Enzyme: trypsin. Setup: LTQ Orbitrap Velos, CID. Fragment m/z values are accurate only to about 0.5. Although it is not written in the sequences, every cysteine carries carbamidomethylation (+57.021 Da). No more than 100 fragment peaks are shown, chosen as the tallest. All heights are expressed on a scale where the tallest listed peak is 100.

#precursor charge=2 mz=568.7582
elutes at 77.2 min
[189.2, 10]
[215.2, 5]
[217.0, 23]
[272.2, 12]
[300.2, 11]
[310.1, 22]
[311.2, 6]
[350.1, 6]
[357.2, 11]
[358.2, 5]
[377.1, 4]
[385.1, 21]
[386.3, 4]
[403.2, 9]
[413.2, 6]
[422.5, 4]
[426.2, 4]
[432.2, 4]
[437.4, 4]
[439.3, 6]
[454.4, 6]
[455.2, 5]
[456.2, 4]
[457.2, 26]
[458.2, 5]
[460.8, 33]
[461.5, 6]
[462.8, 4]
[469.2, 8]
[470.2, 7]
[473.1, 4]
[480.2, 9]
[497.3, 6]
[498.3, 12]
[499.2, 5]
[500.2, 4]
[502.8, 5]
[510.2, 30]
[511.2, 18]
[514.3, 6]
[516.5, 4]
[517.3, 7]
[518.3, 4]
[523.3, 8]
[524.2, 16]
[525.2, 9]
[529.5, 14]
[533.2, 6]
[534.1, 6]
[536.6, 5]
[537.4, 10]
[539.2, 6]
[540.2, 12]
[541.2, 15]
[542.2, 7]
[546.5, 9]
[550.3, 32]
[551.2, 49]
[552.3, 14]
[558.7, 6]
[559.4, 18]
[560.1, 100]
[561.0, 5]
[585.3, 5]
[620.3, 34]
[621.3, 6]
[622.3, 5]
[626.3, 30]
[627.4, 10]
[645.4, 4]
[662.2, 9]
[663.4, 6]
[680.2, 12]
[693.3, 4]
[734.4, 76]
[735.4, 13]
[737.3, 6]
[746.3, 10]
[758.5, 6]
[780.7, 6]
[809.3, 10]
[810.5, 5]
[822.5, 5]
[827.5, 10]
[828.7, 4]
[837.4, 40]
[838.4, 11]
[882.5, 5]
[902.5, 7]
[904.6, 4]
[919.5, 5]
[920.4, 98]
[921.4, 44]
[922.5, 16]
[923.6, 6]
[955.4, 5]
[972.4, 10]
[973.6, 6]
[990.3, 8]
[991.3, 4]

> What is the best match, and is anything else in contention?
DTWNYFYK (near certain, 99%)

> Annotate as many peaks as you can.
189.2 [a2+] | 217.0 [b2+] | 310.1 [y2+] | 385.1 [b3-H2O+] | 386.3 [b3-H2O+ 13C] | 403.2 [b3+] | 439.3 [y3-H2O+] | 457.2 [y3+] | 458.2 [y3+ 13C] | 460.8 [y6++] | 517.3 [b4+] | 560.1 [parent-H2O++] | 620.3 [y4+] | 621.3 [y4+ 13C] | 662.2 [b5-H2O+] | 680.2 [b5+] | 734.4 [y5+] | 735.4 [y5+ 13C] | 809.3 [b6-H2O+] | 810.5 [b6-H2O+ 13C] | 920.4 [y6+] | 921.4 [y6+ 13C] | 972.4 [b7-H2O+] | 990.3 [b7+] | 991.3 [b7+ 13C]

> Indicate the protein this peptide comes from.
DUF2914 domain-containing protein (MXAN_0703, Q1DEF2), residues 42 to 49.

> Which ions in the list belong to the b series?
b2, b3, b4, b5 and b7.

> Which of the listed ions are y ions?
y2, y3, y4, y5 and y6.